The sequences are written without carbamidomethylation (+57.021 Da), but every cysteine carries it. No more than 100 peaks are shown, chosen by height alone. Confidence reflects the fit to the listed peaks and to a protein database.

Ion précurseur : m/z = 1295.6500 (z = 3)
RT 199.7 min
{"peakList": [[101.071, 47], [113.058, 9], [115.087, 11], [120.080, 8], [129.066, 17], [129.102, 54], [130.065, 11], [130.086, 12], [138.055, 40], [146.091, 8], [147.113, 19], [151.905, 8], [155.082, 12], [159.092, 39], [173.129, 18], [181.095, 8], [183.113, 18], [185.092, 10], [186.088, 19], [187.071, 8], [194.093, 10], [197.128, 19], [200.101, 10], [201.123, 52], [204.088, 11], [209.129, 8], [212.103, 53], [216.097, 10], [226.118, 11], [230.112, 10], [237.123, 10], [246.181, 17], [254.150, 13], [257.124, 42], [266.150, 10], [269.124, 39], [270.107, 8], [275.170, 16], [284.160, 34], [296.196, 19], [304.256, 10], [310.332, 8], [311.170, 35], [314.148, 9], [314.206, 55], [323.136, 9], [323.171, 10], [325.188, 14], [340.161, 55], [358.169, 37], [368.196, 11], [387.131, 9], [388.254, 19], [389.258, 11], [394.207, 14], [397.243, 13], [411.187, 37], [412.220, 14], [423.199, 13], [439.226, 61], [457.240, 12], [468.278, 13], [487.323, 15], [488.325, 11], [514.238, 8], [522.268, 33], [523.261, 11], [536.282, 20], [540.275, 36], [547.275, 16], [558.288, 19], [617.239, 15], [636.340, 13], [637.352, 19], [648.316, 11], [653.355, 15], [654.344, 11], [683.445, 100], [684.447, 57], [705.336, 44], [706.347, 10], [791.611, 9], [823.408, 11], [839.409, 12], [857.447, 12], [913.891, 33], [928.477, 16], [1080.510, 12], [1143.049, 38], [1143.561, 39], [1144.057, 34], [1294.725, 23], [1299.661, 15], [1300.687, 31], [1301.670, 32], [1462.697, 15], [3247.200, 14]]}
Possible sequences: {"AGQTVTIWAANAGVTASPPTDLIWKNQNSWGTGEDVK isolated at M+1": "high, 90%"}
Molecular formula: C172H263N47O56; Theoretical neutral mass: 3882.9177 Da; Share of listed intensity explained: 42%; Protein: Lamin-B1 (LMNB1, P20700); Location: 492-528; Measured neutral mass: 3883.928 Da (M+1 peak); Order not shown by the fragments: A1-G2, I7-W8, A10-S17, P18-W24, K25-W30, G33-D35
Annotated peaks:
a2 101.071
b2 129.066
y1-H2O 129.102
y1-NH3 130.086
y1 147.113
Imm-W 159.092
internal-GTG 216.097
y2 246.181
b3 257.124
internal-VTI-H2O 296.196
internal-ANAG 314.148
internal-VTI 314.206
b4-H2O 340.161
b4 358.169
internal-PPTD 411.187
b5-H2O 439.226
b5 457.240
b6-H2O 540.275
y5 547.275
b6 558.288
internal-PPTDLI 637.352
y6 648.316
b7-H2O 653.355
b7-NH3 654.344
y7 705.336
b8 857.447
b9 928.477
y20++ 1143.049
y20++ iso1 1143.561
y20++ iso2 1144.057
y13 1462.697

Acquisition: The sample was obtained from Homo sapiens. Experimental condition: material: peripheral blood mononuclear cells; treatment: inflammatory stimulation plus dexamethasone; extract: nuclear proteins; method: Q Exactive LC-MS/MS. Protease for the digest: trypsin. Fragmented using HCD.